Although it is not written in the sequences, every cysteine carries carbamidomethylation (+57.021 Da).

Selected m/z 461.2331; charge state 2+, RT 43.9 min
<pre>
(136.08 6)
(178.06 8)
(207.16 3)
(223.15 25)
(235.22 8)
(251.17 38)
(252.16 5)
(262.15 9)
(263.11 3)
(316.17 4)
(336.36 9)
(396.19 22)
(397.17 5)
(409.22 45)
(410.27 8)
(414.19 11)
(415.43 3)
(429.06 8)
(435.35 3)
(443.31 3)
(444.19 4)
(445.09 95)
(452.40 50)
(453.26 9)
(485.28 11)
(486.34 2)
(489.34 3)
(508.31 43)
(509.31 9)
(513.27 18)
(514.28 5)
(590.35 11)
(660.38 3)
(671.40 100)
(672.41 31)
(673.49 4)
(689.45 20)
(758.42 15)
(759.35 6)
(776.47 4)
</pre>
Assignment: YSYVFSR 99%
Modifications: none
Formula: C44H60N10O12
Monoisotopic mass: 920.4392 Da
Precursor error: +13.5 ppm
Bonds covered: 5 of 6
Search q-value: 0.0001
Neutral mass: 920.452 Da
Fragment matches:
223.15: a2
251.17: b2
262.15: y2
336.36: y5++
396.19: b3-H2O
409.22: y3
410.27: y3 13C
414.19: b3
452.40: p-H2O++
485.28: a4
508.31: y4
509.31: y4 13C
513.27: b4
514.28: b4 13C
660.38: b5
671.40: y5
672.41: y5 13C
758.42: y6
759.35: y6 13C

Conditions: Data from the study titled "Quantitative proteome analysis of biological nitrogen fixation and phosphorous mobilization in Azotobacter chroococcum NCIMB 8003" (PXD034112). Sample details: organism: Azotobacter chroococcum; strain: NCIMB 8003; material: cells. Cleavage enzyme: trypsin. Spectra were recorded on Orbitrap Fusion using CID fragmentation. Fragment m/z values are accurate only to about 0.5.